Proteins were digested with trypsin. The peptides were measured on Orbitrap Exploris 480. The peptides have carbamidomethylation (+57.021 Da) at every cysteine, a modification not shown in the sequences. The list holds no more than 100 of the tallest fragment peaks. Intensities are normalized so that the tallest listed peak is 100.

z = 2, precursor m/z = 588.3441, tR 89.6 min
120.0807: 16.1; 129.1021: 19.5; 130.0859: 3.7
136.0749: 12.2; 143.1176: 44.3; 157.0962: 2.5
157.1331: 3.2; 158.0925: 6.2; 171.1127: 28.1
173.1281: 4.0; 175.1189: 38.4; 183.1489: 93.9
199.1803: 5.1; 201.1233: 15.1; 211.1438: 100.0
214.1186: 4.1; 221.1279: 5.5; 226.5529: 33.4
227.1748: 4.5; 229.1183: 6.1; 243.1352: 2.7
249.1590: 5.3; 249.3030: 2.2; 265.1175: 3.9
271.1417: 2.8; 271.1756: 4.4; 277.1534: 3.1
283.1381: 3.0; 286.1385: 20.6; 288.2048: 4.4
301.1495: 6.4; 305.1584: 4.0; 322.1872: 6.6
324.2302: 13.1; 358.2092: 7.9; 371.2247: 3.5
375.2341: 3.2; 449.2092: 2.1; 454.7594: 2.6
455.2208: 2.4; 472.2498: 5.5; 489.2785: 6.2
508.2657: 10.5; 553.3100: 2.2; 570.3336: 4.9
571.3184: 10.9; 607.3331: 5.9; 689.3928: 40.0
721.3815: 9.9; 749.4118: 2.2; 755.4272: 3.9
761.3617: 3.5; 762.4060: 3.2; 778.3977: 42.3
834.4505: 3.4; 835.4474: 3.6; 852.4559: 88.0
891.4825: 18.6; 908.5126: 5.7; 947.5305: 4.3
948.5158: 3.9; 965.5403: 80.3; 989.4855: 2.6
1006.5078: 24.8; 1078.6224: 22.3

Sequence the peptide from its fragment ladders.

A neutral mass of 1174.674 Da follows from the precursor at m/z 588.3441 with charge 2+.

y series, C-terminal residue first, counted from water plus a proton (19.018):
y1 175.1189: +156.1011 = R
y2 288.2048: +113.0859 = L/I
y3 375.2341: +87.0293 = S
y4 489.2785: +114.0444 = N
y6 689.3928: +200.1143 = tentatively L/I + S, or T + V, order unknown
y7 852.4559: +163.0631 = Y
y8 965.5403: +113.0844 = L/I
y9 1078.6224: +113.0821 = L/I
Going from the last y ion to the whole peptide (MH+): 97.06 = P

Beginning at a proton (1.007), read the b ions from the N-terminus:
b2 211.1438: +210.1365 = tentatively L/I + P, order unknown
b3 324.2302: +113.0864 = L/I

That gives PLLY<200.1143>NSLR; these steps do not settle the rest. Any L could be I.

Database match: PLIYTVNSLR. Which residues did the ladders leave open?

200.1143 = TV (calculated 200.116)
Peptide mass: 1174.671 Da (calculated).

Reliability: confident
Labelled peaks: Imm-Y 136.0749; y1-NH3 158.0925; internal TV-CO 173.1281; y1 175.1189; a2 183.1489; internal LI-CO 199.1803; internal TV 201.1233; b2 211.1438; internal VN 214.1186; internal LI 227.1748; internal IY-CO 249.1590; internal YT 265.1175; y2-NH3 271.1756; internal IY 277.1534; internal VNS-H2O 283.1381; y2 288.2048; internal VNS 301.1495; b3 324.2302; y3-NH3 358.2092; y3 375.2341; y4-NH3 472.2498; y4 489.2785; b5-H2O 570.3336; y5-NH3 571.3184; y6 689.3928; y7-H2O 834.4505; y7-H2O iso1 835.4474; y7 852.4559; y8-H2O 947.5305; y8-NH3 948.5158; y8 965.5403; y9 1078.6224